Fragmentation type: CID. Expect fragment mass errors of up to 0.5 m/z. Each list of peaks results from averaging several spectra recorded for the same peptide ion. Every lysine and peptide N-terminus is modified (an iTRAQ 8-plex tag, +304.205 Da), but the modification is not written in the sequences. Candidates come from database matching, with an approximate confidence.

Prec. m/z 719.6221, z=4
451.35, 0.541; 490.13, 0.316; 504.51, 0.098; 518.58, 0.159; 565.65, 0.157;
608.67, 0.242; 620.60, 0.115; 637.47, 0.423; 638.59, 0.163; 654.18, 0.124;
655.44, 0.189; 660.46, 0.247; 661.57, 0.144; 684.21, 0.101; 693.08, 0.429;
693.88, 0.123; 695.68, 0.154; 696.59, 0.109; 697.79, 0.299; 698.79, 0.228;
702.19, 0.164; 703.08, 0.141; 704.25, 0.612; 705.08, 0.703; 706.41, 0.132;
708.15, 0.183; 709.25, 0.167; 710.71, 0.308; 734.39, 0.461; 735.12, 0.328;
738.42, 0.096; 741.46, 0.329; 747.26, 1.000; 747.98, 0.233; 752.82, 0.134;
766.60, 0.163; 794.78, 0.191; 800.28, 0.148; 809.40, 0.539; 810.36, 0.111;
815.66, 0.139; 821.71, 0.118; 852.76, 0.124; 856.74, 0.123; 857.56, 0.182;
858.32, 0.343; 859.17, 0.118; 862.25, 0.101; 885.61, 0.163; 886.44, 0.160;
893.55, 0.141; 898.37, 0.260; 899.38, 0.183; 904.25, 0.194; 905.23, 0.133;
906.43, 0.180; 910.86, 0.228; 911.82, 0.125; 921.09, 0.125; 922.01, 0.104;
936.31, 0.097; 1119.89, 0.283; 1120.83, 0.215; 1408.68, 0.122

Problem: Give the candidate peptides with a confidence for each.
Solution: WEYDHKPEEGTEEWK (0.99)

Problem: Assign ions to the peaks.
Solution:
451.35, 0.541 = y1; 490.13, 0.316 = ?; 504.51, 0.098 = ?; 518.58, 0.159 = ?; 565.65, 0.157 = ?;
608.67, 0.242 = ?; 620.60, 0.115 = ?; 637.47, 0.423 = y2; 638.59, 0.163 = y2 iso1; 654.18, 0.124 = ?;
655.44, 0.189 = ?; 660.46, 0.247 = ?; 661.57, 0.144 = ?; 684.21, 0.101 = ?; 693.08, 0.429 = ?;
693.88, 0.123 = ?; 695.68, 0.154 = ?; 696.59, 0.109 = ?; 697.79, 0.299 = ?; 698.79, 0.228 = ?;
702.19, 0.164 = ?; 703.08, 0.141 = ?; 704.25, 0.612 = b12+++; 705.08, 0.703 = y9++; 706.41, 0.132 = ?;
708.15, 0.183 = ?; 709.25, 0.167 = ?; 710.71, 0.308 = ?; 734.39, 0.461 = b6++; 735.12, 0.328 = ?;
738.42, 0.096 = ?; 741.46, 0.329 = ?; 747.26, 1.000 = b13+++; 747.98, 0.233 = ?; 752.82, 0.134 = ?;
766.60, 0.163 = y3; 794.78, 0.191 = ?; 800.28, 0.148 = ?; 809.40, 0.539 = b14+++; 810.36, 0.111 = ?;
815.66, 0.139 = ?; 821.71, 0.118 = ?; 852.76, 0.124 = ?; 856.74, 0.123 = ?; 857.56, 0.182 = ?;
858.32, 0.343 = ?; 859.17, 0.118 = ?; 862.25, 0.101 = ?; 885.61, 0.163 = ?; 886.44, 0.160 = ?;
893.55, 0.141 = ?; 898.37, 0.260 = b4; 899.38, 0.183 = b4 iso1; 904.25, 0.194 = ?; 905.23, 0.133 = ?;
906.43, 0.180 = ?; 910.86, 0.228 = ?; 911.82, 0.125 = ?; 921.09, 0.125 = y10++; 922.01, 0.104 = ?;
936.31, 0.097 = ?; 1119.89, 0.283 = ?; 1120.83, 0.215 = ?; 1408.68, 0.122 = y9

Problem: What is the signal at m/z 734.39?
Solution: m/z 734.39: b6++, the first 6 residues (WEYDHK), charge 2+.